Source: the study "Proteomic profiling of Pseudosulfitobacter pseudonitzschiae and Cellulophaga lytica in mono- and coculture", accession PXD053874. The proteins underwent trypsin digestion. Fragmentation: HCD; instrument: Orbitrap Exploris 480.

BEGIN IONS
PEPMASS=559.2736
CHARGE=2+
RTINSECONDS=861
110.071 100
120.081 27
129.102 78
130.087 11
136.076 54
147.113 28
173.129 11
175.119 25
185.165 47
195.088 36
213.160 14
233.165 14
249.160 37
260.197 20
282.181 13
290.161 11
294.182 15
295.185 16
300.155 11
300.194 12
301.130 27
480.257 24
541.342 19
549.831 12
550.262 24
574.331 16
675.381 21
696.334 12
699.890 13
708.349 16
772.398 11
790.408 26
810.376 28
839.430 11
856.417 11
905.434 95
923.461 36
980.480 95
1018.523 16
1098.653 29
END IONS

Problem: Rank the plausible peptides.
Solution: HGLNTDASFR - 99%

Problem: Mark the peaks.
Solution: 110.07 is immonium H, 980.48 is y_9, 195.09 is b_2, 923.46 is y_8, 810.38 is y_7, 120.08 is immonium F, 175.12 is y_1, 480.26 is y_4, 696.33 is y_6, 290.16 is b_3-H2O
Apparently also in the isolation window: VLDDTAVQTR (2+), giving 213.16 is b_2, 574.33 is y_5, 675.38 is y_6, 790.41 is y_7, 905.43 is y_8, 1018.52 is y_9